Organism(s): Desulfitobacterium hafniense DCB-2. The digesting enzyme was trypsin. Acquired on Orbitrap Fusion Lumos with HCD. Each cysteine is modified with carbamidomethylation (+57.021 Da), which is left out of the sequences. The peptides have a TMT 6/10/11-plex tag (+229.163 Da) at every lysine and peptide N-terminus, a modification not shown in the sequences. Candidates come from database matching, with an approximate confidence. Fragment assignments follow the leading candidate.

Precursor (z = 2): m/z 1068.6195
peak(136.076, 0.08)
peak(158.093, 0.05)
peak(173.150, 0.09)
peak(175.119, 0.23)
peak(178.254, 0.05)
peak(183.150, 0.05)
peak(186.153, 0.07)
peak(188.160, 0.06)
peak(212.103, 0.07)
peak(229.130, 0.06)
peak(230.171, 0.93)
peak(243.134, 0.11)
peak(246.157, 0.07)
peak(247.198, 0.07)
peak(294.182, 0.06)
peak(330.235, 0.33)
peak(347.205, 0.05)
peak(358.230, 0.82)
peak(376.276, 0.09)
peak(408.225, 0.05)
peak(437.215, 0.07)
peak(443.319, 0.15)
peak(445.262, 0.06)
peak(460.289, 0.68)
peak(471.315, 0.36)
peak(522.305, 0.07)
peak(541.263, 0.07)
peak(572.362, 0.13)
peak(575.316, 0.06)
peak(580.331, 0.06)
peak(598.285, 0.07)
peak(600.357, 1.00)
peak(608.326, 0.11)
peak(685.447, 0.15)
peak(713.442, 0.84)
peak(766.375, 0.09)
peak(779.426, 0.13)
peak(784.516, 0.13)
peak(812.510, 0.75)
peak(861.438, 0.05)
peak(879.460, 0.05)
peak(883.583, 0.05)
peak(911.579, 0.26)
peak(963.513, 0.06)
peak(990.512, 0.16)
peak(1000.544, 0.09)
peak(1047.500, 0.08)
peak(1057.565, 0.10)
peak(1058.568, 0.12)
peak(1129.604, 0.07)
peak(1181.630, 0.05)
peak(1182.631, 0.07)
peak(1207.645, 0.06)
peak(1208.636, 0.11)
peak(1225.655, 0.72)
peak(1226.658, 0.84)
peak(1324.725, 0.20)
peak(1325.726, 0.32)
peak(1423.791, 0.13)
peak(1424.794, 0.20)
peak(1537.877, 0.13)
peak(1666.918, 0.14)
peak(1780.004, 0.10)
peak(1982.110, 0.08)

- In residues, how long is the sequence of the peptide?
  Number of residues: 19.

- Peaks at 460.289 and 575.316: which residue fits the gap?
  The two peaks differ by 115.027; this matches aspartate (D), residue mass 115.027.

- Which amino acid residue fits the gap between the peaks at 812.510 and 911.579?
  With a residue mass of 99.068, valine (V) matches the gap of 99.069.

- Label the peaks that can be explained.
  175.119 → y(1) +R
246.157 → y(2) +A
347.205 → y(3) +T
460.289 → y(4) +L
575.316 → y(5) +D
1000.544 → y(10)
1057.565 → y(11) +G
1225.655 → y(13) +PA
1324.725 → y(14) +V
1423.791 → y(15) +V
358.230 → b(1) +Q
471.315 → b(2) +I
600.357 → b(3) +E
713.442 → b(4) +L
812.510 → b(5) +V
911.579 → b(6) +V
158.093 → y(1)-NH3
229.130 → y(2)-NH3
1207.645 → y(13)-H2O
1208.636 → y(13)-NH3
330.235 → a(1)
443.319 → a(2)
572.362 → a(3)
685.447 → a(4)
784.516 → a(5)
883.583 → a(6)
212.103 → internal-GPG
243.134 → internal-IE
437.215 → internal-PAGPGG
541.263 → internal-PGGLTD
230.171 → intact tag
1058.568 → y(11) isotope
1226.658 → y(13) isotope
1325.726 → y(14) isotope
1424.794 → y(15) isotope

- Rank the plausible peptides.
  {"QIELVVPAGPGGLTDLTAR": "very strong"}